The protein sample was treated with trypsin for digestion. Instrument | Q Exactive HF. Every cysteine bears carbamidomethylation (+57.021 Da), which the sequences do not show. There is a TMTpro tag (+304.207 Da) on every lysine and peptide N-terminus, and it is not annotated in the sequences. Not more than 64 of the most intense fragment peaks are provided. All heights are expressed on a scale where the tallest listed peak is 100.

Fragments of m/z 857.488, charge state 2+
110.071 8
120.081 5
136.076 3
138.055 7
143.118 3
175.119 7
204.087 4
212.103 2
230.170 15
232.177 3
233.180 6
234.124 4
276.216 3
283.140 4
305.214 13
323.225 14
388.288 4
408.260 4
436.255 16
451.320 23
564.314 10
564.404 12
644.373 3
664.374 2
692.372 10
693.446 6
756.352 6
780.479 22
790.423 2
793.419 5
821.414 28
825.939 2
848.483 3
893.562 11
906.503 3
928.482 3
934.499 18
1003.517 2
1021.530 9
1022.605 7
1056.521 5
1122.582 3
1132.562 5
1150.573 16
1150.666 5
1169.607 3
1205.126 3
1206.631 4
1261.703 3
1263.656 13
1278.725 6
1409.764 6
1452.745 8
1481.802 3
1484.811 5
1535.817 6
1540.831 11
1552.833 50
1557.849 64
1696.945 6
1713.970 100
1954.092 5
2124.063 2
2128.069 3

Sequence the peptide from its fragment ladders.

The precursor's neutral mass is 1712.961 Da, given m/z 857.488 and charge 2+.

y series, read from the C-terminus, starting from water plus a proton (19.018):
y1 451.320: +432.302 = K(+304.21)
y2 564.404: +113.084 = L/I
y3 693.446: +129.042 = E
y4 780.479: +87.033 = S
y5 893.562: +113.083 = L/I
y6 1022.605: +129.043 = E
y7 1150.666: +128.061 = Q
y8 1278.725: +128.059 = Q
Subtract the last y ion from the whole peptide (MH+): 435.24 = M with the terminal +304.21

b ladder as read from the N-terminus, with a proton (1.007) as the base:
b1 436.255: +435.248 = M with the terminal +304.21
b2 564.314: +128.059 = Q
b3 692.372: +128.058 = Q
b4 821.414: +129.042 = E
b5 934.499: +113.085 = L/I
b6 1021.530: +87.031 = S
b7 1150.573: +129.043 = E
b8 1263.656: +113.083 = L/I
From the final b ion to the whole peptide (MH+ minus water): 432.30 = K(+304.21)

The peptide MQQEISELK is the match, with a theoretical mass of 1712.963 Da. The mass differences alone cannot distinguish L from I.

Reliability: near certain, 99%
Peaks accounted for: 1713.970 parent; 821.414 b4; 451.320 y1; 780.479 y4; 934.499 b5; 436.255 b1; 1150.573 b7; 305.214 whole tag; 1263.656 b8; 564.404 y2; 893.562 y5; 692.372 b3; 564.314 b2; 1021.530 b6; 1022.605 y6; 693.446 y3; 1278.725 y8; 1132.562 b7-H2O; 1150.666 y7; 793.419 a4; 408.260 a1; 848.483 parent-H2O++; 906.503 a5; 1122.582 a7; 1261.703 y8-NH3; 1003.517 b6-H2O; 664.374 a3